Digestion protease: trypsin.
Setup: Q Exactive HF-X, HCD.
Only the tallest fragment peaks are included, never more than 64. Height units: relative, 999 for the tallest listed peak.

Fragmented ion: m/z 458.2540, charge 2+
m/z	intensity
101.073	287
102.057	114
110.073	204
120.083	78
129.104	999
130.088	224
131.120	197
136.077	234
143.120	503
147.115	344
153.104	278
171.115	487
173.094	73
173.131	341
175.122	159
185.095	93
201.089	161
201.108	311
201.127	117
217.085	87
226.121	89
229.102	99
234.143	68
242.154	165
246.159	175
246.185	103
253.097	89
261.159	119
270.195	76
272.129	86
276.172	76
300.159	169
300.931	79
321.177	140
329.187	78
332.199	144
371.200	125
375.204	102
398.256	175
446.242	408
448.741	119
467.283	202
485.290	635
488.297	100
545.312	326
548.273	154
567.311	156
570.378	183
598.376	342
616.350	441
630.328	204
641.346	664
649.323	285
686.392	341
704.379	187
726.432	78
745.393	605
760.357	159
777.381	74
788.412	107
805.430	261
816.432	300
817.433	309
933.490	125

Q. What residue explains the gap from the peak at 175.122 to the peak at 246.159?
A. Delta = 71.037; match: alanine (A) (residue mass 71.037).

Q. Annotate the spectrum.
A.
175.122 → y1 +R
246.159 → y2 +A
375.204 → y3 +E
446.242 → y4 +A
545.312 → y5 +V
616.350 → y6 +A
745.393 → y7 +E
816.432 → y8 +A
171.115 → b2 +VA
300.159 → b3 +E
371.200 → b4 +A
153.104 → b2-H2O
143.120 → a2
242.154 → int(AVA)
272.129 → int(AEA)
102.057 → imm. E
817.433 → y8 M+1

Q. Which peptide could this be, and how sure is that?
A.
1. VAEAVAEAR | firm, 99%

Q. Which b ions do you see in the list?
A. b2, b3 and b4.

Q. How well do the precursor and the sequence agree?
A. That is an error of +12.3 ppm, since the calculated m/z is 458.2483.

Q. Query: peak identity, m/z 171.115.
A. m/z: 171.115 | Ion: b2 | Description: the first 2 residues (VA), charge 1+

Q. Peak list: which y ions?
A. y1, y2, y3, y4, y5, y6, y7 and y8.